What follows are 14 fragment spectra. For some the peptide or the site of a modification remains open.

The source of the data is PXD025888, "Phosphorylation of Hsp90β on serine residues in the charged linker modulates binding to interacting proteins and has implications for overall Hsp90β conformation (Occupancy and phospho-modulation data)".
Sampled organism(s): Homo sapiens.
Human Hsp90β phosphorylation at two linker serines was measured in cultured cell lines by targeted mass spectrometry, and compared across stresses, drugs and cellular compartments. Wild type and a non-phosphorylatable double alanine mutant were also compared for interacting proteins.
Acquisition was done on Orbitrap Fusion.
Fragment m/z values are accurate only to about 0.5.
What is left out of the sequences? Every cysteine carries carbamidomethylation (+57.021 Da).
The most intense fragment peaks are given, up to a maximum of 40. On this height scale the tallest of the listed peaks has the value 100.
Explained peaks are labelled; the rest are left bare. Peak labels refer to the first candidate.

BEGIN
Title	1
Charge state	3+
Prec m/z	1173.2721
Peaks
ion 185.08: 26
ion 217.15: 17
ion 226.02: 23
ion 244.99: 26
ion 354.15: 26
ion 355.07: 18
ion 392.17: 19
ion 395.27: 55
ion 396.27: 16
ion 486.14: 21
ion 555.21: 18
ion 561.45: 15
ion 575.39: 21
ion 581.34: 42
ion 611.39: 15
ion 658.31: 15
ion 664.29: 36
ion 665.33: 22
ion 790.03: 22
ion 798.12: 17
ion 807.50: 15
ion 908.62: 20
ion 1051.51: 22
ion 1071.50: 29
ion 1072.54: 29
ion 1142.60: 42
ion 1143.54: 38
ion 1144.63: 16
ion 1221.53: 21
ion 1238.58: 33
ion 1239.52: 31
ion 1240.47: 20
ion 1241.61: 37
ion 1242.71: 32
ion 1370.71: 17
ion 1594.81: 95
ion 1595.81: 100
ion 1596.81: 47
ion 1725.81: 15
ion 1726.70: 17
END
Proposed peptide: no peptide assigned
Precursor neutral mass: 3516.794 Da

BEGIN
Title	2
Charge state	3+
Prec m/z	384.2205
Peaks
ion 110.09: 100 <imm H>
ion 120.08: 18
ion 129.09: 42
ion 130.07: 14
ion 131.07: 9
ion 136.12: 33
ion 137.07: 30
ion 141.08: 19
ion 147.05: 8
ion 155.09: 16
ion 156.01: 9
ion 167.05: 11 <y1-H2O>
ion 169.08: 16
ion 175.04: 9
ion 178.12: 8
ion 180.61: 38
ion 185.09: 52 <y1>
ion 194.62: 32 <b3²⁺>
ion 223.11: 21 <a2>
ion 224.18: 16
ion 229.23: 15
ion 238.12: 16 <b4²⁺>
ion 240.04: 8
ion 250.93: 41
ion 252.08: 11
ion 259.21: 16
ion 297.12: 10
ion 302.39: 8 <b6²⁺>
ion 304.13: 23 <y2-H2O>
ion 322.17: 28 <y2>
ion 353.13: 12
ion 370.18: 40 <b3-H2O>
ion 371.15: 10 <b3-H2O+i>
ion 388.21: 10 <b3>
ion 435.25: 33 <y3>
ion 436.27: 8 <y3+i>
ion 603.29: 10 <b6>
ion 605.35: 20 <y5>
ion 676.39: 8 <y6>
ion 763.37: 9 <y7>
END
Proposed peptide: HLHSAGIIHR(+10.01)
Conf.: secure, 99%
Mods: a heavy SILAC label on R10
Elemental formula: C44[13C]6H81N15[15N]4O12
Theoretical neutral mass: 1149.6395 Da
Precursor neutral mass: 1149.640 Da

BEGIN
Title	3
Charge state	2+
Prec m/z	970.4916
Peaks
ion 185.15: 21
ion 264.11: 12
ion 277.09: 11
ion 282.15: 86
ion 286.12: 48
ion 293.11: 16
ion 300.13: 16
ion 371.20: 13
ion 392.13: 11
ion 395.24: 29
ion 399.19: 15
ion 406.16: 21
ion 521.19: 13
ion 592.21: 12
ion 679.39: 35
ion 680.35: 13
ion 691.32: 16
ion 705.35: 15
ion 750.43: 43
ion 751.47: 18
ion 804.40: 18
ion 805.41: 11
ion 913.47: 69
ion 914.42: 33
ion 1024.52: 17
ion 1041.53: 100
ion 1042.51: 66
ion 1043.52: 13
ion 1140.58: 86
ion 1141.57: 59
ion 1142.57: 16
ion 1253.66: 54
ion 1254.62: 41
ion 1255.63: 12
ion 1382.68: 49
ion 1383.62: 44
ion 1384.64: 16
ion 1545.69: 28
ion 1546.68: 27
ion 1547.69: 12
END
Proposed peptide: unassigned
Precursor neutral mass: 1938.969 Da

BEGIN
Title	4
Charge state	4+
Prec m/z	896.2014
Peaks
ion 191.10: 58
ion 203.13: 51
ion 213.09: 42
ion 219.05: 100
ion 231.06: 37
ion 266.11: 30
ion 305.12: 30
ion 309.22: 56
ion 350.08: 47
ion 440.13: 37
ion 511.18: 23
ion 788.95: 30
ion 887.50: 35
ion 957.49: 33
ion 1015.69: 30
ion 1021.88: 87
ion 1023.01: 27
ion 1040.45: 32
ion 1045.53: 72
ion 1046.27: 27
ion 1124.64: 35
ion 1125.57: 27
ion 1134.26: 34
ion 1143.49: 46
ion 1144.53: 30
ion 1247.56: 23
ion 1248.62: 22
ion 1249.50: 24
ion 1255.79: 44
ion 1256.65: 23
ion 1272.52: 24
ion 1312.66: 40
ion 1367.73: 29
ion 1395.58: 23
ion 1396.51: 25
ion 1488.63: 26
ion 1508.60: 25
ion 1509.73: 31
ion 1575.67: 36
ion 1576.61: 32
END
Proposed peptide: no reliable match
Precursor neutral mass: 3580.776 Da

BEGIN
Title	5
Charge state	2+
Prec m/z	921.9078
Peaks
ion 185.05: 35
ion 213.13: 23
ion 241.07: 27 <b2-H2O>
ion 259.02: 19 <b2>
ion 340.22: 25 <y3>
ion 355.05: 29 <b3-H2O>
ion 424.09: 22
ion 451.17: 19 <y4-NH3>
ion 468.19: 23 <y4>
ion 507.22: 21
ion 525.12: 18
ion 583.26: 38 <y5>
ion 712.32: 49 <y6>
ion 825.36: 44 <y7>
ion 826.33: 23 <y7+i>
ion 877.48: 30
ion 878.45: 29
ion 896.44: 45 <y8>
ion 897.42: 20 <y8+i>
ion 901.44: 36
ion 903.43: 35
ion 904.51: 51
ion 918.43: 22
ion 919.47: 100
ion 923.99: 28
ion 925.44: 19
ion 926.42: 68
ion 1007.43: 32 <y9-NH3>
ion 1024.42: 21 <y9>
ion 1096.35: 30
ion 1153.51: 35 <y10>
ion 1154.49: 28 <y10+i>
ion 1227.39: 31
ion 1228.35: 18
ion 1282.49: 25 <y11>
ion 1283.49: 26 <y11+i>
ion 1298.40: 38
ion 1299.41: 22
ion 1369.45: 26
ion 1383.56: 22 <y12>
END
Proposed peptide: EENSTEEQALEDQNAK(+8.01)
Conf.: secure, 99%
Mods: a heavy SILAC label on K16
Elemental formula: C66[13C]6H115N19[15N]2O35
Theoretical neutral mass: 1841.8006 Da
Protein: Something about silencing protein 10 (UTP3, Q9NQZ2)
Precursor neutral mass: 1841.801 Da

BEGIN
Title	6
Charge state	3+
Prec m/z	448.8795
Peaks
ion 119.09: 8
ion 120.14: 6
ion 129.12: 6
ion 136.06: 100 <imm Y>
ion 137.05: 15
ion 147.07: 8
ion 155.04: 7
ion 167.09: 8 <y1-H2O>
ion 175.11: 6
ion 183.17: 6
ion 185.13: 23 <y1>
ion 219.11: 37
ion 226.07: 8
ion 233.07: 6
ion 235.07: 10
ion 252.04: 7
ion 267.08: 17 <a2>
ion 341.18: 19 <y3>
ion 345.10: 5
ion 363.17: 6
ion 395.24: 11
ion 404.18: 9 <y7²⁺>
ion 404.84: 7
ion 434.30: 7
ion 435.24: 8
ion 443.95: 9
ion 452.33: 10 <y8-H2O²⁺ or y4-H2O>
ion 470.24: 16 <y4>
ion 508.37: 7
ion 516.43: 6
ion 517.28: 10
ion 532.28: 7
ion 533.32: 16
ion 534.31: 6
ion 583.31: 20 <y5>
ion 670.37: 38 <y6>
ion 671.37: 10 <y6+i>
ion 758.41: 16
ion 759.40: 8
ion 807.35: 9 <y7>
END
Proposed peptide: YMENHSIEGVR(+10.01)
Conf.: secure, 99%
Mods: a heavy SILAC label on R11
Elemental formula: C50[13C]6H87N13[15N]4O19S
Theoretical neutral mass: 1343.6168 Da
Protein: Pre-mRNA-processing factor 39 (PRPF39, Q86UA1)
Precursor neutral mass: 1343.617 Da

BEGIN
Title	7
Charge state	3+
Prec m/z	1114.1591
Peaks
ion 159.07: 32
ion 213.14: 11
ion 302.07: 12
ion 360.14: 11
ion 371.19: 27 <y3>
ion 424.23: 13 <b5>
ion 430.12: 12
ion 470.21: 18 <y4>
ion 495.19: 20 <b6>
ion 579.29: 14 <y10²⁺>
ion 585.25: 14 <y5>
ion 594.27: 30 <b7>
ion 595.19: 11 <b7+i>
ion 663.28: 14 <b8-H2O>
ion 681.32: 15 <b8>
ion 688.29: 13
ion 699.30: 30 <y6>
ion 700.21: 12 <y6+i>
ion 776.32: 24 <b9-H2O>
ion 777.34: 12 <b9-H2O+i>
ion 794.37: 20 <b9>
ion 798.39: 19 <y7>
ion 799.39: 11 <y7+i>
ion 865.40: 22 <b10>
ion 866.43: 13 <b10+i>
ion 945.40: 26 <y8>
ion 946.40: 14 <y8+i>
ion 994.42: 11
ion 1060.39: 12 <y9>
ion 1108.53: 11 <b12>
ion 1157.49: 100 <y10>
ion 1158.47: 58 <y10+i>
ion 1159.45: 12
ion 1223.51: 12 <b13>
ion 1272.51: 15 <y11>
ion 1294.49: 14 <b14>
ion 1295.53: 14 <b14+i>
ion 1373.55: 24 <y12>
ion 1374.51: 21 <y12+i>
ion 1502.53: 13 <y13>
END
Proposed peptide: ASAGHAVSIAQDDAGADDWETDPDFVNDVSEK(+8.01)
Conf.: secure, 99%
Mods: a heavy SILAC label on K32
Elemental formula: C134[13C]6H206N36[15N]2O57
Theoretical neutral mass: 3339.4531 Da
Protein: Src substrate cortactin (CTTN, Q14247)
Precursor neutral mass: 3339.455 Da

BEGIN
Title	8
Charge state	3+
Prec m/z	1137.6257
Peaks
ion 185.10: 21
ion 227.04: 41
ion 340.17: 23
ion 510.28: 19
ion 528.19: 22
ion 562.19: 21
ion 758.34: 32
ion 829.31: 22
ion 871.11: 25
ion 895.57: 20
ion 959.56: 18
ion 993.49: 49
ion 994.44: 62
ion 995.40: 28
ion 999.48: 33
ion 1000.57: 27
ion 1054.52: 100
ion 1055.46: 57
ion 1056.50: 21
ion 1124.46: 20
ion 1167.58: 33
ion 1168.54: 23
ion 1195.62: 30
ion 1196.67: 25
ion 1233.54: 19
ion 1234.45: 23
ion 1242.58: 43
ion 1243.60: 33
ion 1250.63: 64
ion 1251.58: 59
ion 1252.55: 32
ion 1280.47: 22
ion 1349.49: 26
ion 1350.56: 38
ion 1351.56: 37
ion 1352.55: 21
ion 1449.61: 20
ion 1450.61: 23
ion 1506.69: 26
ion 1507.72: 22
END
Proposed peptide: unidentified
Precursor neutral mass: 3409.855 Da

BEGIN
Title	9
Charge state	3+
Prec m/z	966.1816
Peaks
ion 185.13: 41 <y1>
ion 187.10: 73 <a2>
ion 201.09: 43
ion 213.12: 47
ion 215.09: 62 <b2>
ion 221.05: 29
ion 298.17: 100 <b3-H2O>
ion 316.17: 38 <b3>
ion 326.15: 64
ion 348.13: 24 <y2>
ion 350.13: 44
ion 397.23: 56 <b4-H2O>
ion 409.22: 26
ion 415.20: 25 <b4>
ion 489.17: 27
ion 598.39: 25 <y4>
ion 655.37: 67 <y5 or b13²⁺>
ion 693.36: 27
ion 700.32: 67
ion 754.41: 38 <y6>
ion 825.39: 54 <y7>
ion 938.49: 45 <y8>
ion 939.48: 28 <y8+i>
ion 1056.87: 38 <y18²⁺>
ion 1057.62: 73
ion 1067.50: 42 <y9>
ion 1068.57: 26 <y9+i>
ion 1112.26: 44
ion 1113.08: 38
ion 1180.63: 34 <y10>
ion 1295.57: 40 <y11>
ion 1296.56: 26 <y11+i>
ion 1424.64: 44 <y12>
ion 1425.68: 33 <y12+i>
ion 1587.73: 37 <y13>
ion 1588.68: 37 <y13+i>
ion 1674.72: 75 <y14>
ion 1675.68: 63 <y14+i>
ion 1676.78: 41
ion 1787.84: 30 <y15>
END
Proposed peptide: TLTVLGAQPDLLSYEDLELAVGHLYR(+10.01)
Conf.: secure, 99%
Mods: a heavy SILAC label on R26
Elemental formula: C125[13C]6H208N28[15N]4O41
Theoretical neutral mass: 2895.5257 Da
Protein: MMS19 nucleotide excision repair protein homolog (MMS19, Q96T76)
Precursor neutral mass: 2895.523 Da

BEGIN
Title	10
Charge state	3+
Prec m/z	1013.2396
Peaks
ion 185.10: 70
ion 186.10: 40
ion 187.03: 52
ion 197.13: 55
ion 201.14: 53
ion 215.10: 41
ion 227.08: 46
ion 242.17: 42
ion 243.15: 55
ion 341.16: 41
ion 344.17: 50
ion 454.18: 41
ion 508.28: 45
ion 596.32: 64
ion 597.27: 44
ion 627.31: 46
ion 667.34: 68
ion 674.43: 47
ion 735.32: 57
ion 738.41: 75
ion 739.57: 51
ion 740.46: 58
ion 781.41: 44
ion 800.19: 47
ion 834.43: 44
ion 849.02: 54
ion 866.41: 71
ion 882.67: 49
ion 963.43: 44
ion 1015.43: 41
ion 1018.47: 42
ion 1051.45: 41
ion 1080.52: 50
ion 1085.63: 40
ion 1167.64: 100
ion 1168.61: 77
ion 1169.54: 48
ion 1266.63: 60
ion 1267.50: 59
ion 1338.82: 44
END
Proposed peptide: no confident match
Precursor neutral mass: 3036.697 Da

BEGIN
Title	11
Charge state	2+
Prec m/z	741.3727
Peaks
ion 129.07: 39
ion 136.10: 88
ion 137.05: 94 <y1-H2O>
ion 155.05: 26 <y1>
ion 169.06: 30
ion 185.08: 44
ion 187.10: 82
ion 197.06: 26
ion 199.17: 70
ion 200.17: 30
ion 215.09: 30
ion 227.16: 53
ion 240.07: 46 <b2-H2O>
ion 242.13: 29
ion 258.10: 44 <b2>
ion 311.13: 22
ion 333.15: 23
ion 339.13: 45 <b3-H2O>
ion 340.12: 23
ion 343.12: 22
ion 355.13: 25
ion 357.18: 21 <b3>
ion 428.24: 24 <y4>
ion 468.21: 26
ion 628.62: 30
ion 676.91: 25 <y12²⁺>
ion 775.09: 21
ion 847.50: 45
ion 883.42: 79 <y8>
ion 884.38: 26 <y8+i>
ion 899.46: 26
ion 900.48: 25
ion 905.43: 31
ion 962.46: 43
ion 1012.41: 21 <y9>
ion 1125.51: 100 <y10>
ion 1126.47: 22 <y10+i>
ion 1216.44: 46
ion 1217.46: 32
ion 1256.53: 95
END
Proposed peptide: EQVLEPMLNGTDK(+8.01)
Conf.: secure, 99%
Mods: a heavy SILAC label on K13
Elemental formula: C56[13C]6H104N14[15N]2O23S
Theoretical neutral mass: 1480.7323 Da
Protein: DNA topoisomerase 2-beta (TOP2B, Q02880)
Precursor neutral mass: 1480.731 Da

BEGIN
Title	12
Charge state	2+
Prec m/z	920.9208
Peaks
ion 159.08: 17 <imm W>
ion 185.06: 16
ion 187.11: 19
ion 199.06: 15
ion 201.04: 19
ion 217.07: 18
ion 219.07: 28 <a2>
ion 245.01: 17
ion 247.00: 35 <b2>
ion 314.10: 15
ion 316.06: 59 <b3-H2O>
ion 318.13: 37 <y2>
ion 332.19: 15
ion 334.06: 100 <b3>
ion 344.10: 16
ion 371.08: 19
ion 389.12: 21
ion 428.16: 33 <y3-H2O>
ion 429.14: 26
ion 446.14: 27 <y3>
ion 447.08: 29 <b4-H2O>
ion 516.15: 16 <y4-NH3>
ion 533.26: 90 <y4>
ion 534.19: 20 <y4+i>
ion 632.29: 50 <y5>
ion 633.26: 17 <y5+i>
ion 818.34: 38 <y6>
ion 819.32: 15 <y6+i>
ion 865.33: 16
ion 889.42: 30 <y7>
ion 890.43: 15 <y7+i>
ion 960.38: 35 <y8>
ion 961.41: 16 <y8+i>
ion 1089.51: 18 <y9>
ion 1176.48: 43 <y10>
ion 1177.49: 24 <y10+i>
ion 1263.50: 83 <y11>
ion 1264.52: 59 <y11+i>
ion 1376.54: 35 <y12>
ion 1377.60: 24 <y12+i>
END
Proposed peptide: MDSMLSSEAAWVSQYK(+8.01)
Conf.: secure, 99%
Mods: a heavy SILAC label on K16
Elemental formula: C73[13C]6H121N17[15N]2O27S2
Theoretical neutral mass: 1839.8263 Da
Protein: RAD50-interacting protein 1 (RINT1, Q6NUQ1)
Precursor neutral mass: 1839.827 Da

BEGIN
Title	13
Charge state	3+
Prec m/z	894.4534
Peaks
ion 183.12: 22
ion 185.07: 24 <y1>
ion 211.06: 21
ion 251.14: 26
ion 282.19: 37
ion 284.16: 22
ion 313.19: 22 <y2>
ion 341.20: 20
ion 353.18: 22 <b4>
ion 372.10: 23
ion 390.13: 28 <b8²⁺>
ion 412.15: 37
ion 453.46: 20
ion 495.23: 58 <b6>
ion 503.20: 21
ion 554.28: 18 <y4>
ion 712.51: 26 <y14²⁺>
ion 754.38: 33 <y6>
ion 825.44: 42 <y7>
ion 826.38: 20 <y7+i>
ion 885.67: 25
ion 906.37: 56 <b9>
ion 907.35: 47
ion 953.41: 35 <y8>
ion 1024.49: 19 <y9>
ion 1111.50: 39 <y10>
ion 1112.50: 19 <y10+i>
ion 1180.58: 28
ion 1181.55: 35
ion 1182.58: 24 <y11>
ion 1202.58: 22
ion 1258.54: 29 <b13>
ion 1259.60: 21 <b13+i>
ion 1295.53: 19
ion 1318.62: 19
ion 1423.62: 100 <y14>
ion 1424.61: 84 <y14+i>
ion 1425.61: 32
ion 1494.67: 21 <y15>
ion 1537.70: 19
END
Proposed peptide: AHSGAAPWQPLAAPSGASAQAAEQLQR(+10.01)
Conf.: secure, 99%
Mods: a heavy SILAC label on R27
Elemental formula: C109[13C]6H179N33[15N]4O37
Theoretical neutral mass: 2680.3345 Da
Protein: Interleukin-1 receptor-associated kinase 1 (IRAK1, P51617)
Precursor neutral mass: 2680.338 Da

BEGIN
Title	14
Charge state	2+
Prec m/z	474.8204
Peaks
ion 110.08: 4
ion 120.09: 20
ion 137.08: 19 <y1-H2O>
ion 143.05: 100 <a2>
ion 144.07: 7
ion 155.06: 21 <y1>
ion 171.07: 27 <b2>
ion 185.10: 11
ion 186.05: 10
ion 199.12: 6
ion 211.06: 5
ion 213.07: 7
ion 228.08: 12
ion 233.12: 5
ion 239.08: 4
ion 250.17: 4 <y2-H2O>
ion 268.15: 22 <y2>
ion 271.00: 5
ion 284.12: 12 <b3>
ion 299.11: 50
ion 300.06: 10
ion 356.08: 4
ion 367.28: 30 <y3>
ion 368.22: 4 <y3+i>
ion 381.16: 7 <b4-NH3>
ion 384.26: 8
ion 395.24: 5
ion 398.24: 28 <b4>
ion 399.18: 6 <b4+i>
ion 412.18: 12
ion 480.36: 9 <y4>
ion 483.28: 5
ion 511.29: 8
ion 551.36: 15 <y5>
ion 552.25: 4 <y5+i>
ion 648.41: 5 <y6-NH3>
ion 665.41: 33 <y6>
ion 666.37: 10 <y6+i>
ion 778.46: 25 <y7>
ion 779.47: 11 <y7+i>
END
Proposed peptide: GLLNAIVIK(+8.01)
Conf.: secure, 99%
Mods: a heavy SILAC label on K9
Elemental formula: C38[13C]6H81N9[15N]2O11
Theoretical neutral mass: 947.6259 Da
Protein: Ornithine aminotransferase, mitochondrial (OAT, P04181)
Precursor neutral mass: 947.626 Da